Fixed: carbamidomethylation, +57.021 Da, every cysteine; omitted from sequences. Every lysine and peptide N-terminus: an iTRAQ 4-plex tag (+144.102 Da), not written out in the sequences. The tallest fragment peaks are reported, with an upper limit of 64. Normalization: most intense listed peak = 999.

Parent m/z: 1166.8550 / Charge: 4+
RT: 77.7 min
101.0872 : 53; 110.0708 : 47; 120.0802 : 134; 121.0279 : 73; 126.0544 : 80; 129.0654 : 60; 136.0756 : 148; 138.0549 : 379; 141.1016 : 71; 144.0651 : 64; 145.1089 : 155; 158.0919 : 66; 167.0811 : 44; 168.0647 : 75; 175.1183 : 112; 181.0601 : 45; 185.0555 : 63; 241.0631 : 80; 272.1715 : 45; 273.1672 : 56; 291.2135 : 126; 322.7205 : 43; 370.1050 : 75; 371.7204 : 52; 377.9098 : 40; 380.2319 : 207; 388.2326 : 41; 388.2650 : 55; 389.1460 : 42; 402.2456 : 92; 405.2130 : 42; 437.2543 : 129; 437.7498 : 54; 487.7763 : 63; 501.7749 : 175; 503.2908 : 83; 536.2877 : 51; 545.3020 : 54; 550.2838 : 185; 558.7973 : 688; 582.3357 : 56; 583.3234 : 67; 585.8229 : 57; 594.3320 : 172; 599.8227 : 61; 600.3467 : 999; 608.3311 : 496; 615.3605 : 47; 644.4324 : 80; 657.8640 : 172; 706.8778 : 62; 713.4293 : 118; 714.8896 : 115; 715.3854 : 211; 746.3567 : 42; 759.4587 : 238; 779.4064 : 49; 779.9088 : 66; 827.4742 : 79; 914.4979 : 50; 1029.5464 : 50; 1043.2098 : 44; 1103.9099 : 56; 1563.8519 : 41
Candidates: {"QVKDNENVVNEYSSELEKHQLYIDETVNSNIPTNLR": "fairly confident, 90%"}
Mods: only the fixed ones; Formula: C193[13C]9H323N54[15N]3O69; Monoisotopic mass: 4663.3731 Da; Precursor mass error: +3.8 ppm; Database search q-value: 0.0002; Protein match: Fibrinogen beta chain (FGB, P02675); Taxon: Homo sapiens; Measured neutral mass: 4663.391 Da
Explained peaks: 110.0708: immonium H, 136.0756: immonium Y, 145.1089: tag ion, 158.0919: y1-17, 175.1183: y1, 273.1672: b1, 322.7205: b3^2, 371.7204: b4-17^2, 380.2319: b4^2, 388.2326: int KD, 402.2456: y3, 405.2130: int QLY, 437.2543: b5^2, 501.7749: b6^2, 503.2908: y4, 550.2838: b7-17^2, 558.7973: b7^2, 582.3357: y5-18, 583.3234: y5-17, 599.8227: b8-17^2, 600.3467: y5, 608.3311: b8^2, 644.4324: b3, 657.8640: b9^2, 713.4293: y6, 714.8896: b10^2, 759.4587: b4, 779.4064: b11^2, 779.9088: b11^2+i, 827.4742: y7, 914.4979: y8

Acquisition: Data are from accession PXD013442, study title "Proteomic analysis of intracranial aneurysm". Taxon: Homo sapiens. Conditions of this sample: material: brain vessel tissue; groups in itraq mix: control and three intracranial aneurysm subgroups (pooled). Digestion enzyme: trypsin. Peptides were fragmented with HCD and the spectra were recorded on LTQ Orbitrap.